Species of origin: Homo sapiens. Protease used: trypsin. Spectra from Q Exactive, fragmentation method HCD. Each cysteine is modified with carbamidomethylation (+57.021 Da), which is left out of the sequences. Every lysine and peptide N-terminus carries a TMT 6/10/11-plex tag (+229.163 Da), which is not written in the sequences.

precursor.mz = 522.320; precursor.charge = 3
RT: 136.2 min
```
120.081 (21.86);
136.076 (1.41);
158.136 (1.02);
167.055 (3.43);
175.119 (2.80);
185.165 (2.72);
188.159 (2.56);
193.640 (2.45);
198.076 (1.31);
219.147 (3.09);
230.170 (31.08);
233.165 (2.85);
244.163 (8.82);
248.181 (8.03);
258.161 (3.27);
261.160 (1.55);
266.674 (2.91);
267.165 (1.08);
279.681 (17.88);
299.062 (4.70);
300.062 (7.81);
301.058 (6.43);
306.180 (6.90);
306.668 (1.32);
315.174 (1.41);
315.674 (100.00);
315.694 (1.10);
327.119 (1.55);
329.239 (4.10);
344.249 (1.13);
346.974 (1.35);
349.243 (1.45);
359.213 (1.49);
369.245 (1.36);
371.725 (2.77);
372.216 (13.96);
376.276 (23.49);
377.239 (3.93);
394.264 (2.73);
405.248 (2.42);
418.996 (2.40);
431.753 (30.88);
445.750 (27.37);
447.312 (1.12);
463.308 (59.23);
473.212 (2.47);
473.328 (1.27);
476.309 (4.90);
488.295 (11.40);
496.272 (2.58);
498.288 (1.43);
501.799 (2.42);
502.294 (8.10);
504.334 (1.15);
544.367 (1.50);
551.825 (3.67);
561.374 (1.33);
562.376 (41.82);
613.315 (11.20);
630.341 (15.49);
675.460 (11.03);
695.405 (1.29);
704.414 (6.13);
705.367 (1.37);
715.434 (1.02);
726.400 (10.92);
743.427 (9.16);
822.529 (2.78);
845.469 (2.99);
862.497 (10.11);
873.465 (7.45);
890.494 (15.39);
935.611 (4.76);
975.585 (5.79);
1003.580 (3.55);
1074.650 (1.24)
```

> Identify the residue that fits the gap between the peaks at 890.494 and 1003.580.
With a residue mass of 113.084, leucine or isoleucine (L/I) matches the gap of 113.086.

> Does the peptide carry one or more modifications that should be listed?
No, nothing to report.

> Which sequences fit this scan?
#1 REDLFIVSK, firm

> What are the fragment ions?
376.276	y1
463.308	y2
562.376	y3
675.460	y4
822.529	y5
935.611	y6
193.640	b1²⁺
258.161	b2²⁺
630.341	b3
315.674	b3²⁺
743.427	b4
372.216	b4²⁺
890.494	b5
445.750	b5²⁺
1003.580	b6
502.294	b6²⁺
551.825	b7²⁺
544.367	y3-H2O
498.288	b2-NH3
613.315	b3-NH3
306.668	b3-H2O²⁺
726.400	b4-NH3
873.465	b5-NH3
715.434	a4
862.497	a5
975.585	a6
233.165	int LF-CO
261.160	int LF
120.081	immonium F
230.170	tag ion

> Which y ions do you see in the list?
y1, y2, y3, y4, y5 and y6.

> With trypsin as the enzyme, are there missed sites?
The peptide has 1, after R1.

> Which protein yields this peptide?
Aldo-keto reductase family 1 member B10 (AKR1B10, O60218), residues 70 to 78; number of other genes with the same peptide: 1.